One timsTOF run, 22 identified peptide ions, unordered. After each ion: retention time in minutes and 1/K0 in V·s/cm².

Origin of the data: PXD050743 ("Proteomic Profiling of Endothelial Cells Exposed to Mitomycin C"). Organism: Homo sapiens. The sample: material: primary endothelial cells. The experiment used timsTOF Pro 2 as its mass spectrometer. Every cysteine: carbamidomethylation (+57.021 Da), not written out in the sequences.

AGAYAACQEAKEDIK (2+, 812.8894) RT 11.0 min; 1/K0 = 1.121
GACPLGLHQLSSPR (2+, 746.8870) RT 21.8 min; 1/K0 = 1.068
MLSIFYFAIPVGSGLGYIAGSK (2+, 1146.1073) RT 63.9 min; 1/K0 = 1.281
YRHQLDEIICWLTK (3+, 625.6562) RT 52.0 min; 1/K0 = 0.830
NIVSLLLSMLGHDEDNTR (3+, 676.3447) RT 63.9 min; 1/K0 = 0.934
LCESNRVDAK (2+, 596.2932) RT 6.7 min; 1/K0 = 0.929
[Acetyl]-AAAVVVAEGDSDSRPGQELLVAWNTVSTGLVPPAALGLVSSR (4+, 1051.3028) RT 63.9 min; 1/K0 = 1.285
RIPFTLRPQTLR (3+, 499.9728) RT 26.7 min; 1/K0 = 0.815
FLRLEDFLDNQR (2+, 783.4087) RT 48.9 min; 1/K0 = 1.067
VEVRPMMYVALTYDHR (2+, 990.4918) RT 38.7 min; 1/K0 = 1.193
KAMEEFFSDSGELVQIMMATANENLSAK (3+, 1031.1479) RT 62.2 min; 1/K0 = 1.218
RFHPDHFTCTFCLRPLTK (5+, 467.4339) RT 29.4 min; 1/K0 = 0.824
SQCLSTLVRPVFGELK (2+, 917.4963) RT 46.6 min; 1/K0 = 1.178
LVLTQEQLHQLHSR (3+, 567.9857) RT 19.0 min; 1/K0 = 0.857
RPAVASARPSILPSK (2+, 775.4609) RT 15.0 min; 1/K0 = 1.075
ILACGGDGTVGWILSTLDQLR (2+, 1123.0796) RT 63.7 min; 1/K0 = 1.276
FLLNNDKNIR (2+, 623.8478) RT 18.5 min; 1/K0 = 0.975
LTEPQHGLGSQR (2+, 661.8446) RT 9.2 min; 1/K0 = 0.973
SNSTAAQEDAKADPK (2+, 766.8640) RT 6.1 min; 1/K0 = 1.067
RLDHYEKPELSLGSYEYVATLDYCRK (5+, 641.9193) RT 37.8 min; 1/K0 = 0.953
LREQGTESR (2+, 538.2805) RT 4.2 min; 1/K0 = 0.858
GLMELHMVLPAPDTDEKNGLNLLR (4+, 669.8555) RT 54.6 min; 1/K0 = 0.977